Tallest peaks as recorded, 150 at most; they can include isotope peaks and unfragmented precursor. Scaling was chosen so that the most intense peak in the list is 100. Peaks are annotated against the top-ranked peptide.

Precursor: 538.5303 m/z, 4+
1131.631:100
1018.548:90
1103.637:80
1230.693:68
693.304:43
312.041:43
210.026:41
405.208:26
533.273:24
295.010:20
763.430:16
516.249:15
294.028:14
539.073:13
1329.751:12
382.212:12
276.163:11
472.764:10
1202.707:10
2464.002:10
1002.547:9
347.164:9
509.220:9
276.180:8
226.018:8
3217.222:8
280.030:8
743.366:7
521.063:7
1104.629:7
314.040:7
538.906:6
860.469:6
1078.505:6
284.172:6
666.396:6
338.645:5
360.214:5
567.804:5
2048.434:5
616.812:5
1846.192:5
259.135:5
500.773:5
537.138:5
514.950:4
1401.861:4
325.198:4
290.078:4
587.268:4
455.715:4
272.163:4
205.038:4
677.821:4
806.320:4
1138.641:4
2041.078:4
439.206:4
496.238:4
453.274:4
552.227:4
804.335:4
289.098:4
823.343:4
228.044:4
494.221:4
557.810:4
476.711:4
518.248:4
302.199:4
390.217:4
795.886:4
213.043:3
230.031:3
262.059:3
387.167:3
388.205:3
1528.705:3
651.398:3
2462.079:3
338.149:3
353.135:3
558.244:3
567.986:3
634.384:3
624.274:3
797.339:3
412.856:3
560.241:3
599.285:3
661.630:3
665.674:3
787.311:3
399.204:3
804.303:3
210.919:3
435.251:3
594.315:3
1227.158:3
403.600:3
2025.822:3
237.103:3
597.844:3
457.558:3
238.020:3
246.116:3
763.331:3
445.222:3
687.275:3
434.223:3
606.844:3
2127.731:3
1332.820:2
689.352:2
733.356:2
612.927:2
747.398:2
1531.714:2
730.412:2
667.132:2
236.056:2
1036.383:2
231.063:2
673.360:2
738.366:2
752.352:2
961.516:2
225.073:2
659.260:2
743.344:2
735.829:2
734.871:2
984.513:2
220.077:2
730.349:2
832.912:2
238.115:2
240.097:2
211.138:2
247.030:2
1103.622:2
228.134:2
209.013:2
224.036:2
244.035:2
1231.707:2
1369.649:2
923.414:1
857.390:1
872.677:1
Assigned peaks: 276.16 (y2), 405.21 (y3), 533.27 (y4), 693.30 (y5), 228.13 (b2), 634.38 (b5), 763.43 (b6), 382.21 (b6(2+)), 860.47 (b7), 961.52 (b8), 1018.55 (b9), 1131.63 (b10), 1230.69 (b11), 1329.75 (b12), 516.25 (y4-NH3), 338.15 (y5-H2O(2+)), 338.65 (y5-NH3(2+)), 804.34 (y6-H2O), 500.77 (b9-H2O(2+)), 557.81 (b10-NH3(2+)), 606.84 (b11-H2O(2+)), 1103.64 (a10), 1202.71 (a11), 272.16 (int(TGI)), 289.10 (int(C(+57.02)Q)), 1231.71 (b11+i)
Top candidate: VQLRHEPTGIVVEC(+57.02)QETR - 99%
Molecular formula: C90H151N29O30S; Intensity explained: 49%; Bonds covered: 13 of 17; Protein match: Uncharacterized peptide chain release factor-like protein YLR281C, mitochondrial (YLR281C, Q05863); Protein positions: 60-77; Species: Saccharomyces cerevisiae

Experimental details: The biological source of the sample is Saccharomyces cerevisiae. Conditions of this sample: material: mitochondria. Proteins were subjected to digestion with trypsin. For these measurements the instrument was impact II. These are deconvoluted peaks, so an ion of higher charge, the precursor included, can appear at its 1+ m/z.